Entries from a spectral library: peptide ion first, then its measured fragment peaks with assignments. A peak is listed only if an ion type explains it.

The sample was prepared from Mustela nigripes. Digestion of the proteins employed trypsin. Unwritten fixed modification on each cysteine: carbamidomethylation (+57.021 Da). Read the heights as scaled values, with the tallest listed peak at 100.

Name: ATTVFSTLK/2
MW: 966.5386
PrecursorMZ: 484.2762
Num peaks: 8
173.093 27 b2
256.128 16 b3-H2O
260.196 16 y2
361.244 24 y3
448.279 24 y4
595.344 100 y5
694.411 49 y6
795.460 64 y7
Certainty: firm

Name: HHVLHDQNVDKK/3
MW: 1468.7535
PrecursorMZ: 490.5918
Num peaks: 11
257.197 32 y2-H2O
275.126 100 b2
275.208 97 y2
356.187 35 b3-H2O
370.189 44 b6^2
374.197 76 b3
434.218 44 b7^2
482.727 44 b8-NH3^2
487.274 67 b4
598.314 49 y10^2
846.442 45 y7
Certainty: firm

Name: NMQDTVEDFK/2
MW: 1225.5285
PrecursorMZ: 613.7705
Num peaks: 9
218.097 73 a2
246.092 32 b2
294.182 100 y2
538.249 39 y4
637.316 33 y5
738.372 39 y6
853.404 96 y7
964.433 67 y8-NH3
981.453 52 y8
Certainty: firm

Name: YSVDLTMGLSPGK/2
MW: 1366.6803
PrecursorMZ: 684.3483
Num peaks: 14
204.134 16 y2
223.107 49 a2
233.093 22 b2-H2O
251.103 42 b2
301.187 100 y3
388.218 53 y4
465.199 13 b4
558.325 29 y6
689.361 26 y7
790.408 50 y8
903.488 13 y9
1018.521 40 y10
1117.591 25 y11
1204.629 12 y12
Certainty: firm